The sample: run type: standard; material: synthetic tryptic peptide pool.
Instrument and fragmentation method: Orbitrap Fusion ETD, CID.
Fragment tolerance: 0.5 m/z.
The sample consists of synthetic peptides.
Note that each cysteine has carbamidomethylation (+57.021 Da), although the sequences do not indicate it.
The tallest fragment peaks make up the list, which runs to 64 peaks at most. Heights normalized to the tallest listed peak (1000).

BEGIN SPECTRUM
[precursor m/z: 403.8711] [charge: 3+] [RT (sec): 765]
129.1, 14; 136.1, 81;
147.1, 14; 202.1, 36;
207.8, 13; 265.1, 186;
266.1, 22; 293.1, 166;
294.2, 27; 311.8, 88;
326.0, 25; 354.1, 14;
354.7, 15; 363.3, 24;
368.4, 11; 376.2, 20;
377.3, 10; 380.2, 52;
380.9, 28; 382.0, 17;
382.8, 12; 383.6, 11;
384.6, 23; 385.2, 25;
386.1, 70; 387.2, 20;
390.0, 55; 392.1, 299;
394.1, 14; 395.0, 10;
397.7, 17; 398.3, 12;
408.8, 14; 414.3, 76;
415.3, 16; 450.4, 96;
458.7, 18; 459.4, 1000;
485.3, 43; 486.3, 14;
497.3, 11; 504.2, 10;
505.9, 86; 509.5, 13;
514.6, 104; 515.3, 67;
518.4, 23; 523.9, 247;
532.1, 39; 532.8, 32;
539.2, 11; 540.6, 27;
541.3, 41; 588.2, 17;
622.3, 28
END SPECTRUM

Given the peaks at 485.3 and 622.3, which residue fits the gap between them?
For a gap of 137.0, the match is histidine (H), with residue mass 137.1.

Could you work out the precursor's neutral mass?
Evaluating 3 × (m/z − 1.00728) gives 1208.591 Da.

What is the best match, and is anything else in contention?
#1 YETGHHAPGLK, 99%

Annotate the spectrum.
414.3: y4, 485.3: y5 +A, 622.3: y6 +H, 311.8: y6(2+), 380.2: y7(2+) +H, 459.4: y9(2+) +TG, 523.9: y10(2+) +E, 293.1: b2 +YE, 363.3: b6(2+), 450.4: y9-H2O(2+), 376.2: b3-H2O, 265.1: a2, 136.1: Imm-Y, 415.3: y4 13C, 486.3: y5 13C